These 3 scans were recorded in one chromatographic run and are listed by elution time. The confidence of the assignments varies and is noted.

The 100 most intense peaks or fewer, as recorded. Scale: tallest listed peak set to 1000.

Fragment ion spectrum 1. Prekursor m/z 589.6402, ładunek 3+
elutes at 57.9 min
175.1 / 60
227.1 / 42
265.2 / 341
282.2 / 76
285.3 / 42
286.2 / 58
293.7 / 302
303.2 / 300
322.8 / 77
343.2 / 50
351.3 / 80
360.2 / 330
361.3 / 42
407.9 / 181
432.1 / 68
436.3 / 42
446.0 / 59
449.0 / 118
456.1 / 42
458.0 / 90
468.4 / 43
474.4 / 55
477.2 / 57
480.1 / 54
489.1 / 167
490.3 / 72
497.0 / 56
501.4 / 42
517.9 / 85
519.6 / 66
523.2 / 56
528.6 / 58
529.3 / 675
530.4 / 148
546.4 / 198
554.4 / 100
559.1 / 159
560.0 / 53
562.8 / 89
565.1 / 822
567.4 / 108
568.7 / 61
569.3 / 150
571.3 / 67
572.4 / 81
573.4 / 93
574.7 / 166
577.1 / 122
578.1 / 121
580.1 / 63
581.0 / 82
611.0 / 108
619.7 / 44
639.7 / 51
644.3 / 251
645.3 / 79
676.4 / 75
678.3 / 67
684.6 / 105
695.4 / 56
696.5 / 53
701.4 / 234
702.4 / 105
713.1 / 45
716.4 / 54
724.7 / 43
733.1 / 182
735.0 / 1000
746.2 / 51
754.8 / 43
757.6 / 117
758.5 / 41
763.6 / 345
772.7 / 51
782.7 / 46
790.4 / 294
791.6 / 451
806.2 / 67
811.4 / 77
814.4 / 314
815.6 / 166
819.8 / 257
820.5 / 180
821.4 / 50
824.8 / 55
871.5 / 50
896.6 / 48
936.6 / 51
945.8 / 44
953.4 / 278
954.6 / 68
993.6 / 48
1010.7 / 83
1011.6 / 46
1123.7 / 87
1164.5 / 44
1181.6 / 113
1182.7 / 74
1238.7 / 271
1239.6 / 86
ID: no peptide assigned

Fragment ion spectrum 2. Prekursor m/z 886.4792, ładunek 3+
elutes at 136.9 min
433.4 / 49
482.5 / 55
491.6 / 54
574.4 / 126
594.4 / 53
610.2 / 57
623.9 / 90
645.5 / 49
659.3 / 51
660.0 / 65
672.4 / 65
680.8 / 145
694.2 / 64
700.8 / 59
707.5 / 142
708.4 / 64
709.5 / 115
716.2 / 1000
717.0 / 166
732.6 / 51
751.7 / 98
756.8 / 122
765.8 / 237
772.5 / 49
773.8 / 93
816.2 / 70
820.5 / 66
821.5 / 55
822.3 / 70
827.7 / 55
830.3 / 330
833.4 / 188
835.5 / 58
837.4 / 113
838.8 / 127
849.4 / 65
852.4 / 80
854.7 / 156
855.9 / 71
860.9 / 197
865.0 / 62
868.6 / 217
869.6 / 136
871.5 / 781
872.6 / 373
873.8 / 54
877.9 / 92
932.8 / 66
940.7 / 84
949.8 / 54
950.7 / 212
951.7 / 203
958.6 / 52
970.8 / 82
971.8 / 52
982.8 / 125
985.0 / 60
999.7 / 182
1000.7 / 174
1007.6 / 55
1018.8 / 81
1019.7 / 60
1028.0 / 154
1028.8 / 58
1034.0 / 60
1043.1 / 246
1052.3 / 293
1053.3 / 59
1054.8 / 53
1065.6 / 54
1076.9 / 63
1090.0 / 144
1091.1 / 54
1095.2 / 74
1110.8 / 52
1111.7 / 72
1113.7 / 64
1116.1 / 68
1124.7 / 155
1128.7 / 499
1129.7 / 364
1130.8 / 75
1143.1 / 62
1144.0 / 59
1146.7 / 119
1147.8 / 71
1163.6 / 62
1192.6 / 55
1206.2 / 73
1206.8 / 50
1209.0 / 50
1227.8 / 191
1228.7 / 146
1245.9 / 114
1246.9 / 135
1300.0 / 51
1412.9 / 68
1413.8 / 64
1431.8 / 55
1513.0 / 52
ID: [Delta:H(2)C(2)]-LGLGNIDKLPVVNAVEQPEAYYTK 0.60
Annotation: 716.2 -> b14^2+; 871.5 -> y7; 1128.7 -> y9; 872.6 -> y7 M+1; 1129.7 -> y9 M+1; 830.3 -> b16^2+; 1043.1 -> b20^2+; 765.8 -> b15^2+; 950.7 -> b9; 1227.8 -> y10; 999.7 -> y8; 854.7 -> y15^2+; 1228.7 -> y10 M+1; 680.8 -> b13^2+; 574.4 -> y4; 756.8 -> y13^2+ or b15-H2O^2+; 709.5 -> b7; 1245.9 -> b12; 623.9 -> b12^2+; 932.8 -> b9-H2O; 594.4 -> b6; 1513.0 -> b15-NH3; 645.5 -> y5

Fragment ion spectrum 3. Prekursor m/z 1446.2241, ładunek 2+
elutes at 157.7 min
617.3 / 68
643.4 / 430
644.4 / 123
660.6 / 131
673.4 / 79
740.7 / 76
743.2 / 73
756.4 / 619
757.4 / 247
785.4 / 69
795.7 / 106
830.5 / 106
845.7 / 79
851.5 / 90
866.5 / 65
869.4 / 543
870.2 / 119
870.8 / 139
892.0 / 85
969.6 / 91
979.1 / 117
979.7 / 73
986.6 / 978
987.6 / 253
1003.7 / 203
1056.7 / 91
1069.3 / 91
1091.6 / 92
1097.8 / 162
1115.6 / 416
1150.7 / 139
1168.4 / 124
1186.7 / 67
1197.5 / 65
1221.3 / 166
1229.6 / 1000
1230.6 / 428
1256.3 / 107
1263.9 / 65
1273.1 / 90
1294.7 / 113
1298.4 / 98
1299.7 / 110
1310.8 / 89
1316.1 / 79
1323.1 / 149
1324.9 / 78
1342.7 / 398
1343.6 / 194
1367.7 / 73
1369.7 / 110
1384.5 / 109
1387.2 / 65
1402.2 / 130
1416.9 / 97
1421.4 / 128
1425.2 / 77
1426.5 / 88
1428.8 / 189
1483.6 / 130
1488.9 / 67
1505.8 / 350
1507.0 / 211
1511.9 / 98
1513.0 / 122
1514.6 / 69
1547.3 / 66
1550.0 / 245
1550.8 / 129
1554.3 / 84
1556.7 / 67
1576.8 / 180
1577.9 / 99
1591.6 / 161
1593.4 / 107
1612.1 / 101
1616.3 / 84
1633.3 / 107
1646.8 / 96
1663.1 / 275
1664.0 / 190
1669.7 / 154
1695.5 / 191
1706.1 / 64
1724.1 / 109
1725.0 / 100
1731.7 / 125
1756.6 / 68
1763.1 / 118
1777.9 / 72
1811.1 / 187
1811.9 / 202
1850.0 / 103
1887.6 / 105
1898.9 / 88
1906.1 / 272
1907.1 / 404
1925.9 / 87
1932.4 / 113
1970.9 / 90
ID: [Delta:H(2)C(2)]-IIFNEIIPDSFAYINEPTQENLER 0.90
Modifications: an acetaldehyde adduct on the N-terminus
Calculated mass: 2890.4389 Da
Intensity explained: 51%
Stretches of unproven order: I1-E5, S10-F11, P17-R24
Annotation: 1229.6 -> y10; 986.6 -> y8; 756.4 -> b6; 869.4 -> b7; 643.4 -> b5; 1230.6 -> y10 M+1; 1115.6 -> y9; 1342.7 -> y11; 1505.8 -> y12; 1663.1 -> b14; 1906.1 -> b16; 987.6 -> y8 M+1; 757.4 -> b6 M+1; 1550.0 -> b13; 1811.9 -> y15 M+1; 1343.6 -> y11 M+1; 1664.0 -> b14 M+1; 1811.1 -> y15; 1576.8 -> y13; 1150.7 -> b10-H2O; 1550.8 -> b13 M+1; 644.4 -> b5 M+1; 1369.7 -> b12-NH3; 1577.9 -> y13 M+1; 851.5 -> b7-H2O; 1925.9 -> y16; 1367.7 -> y23-H2O^2+

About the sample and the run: This one is from Staphylococcus aureus subsp. aureus str. Newman. Sample details: strain: Newman; material: cells; medium: chemically defined medium without methionine; treatment: methionine addition after methionine deprivation; dose: 10 mM methionine; time: 240 min after methionine addition; method: Orbitrap Elite, label-free. The enzyme used for digestion was trypsin. Precursors were fragmented using CID. Fragments were measured at unit resolution, so match them within 0.5 m/z.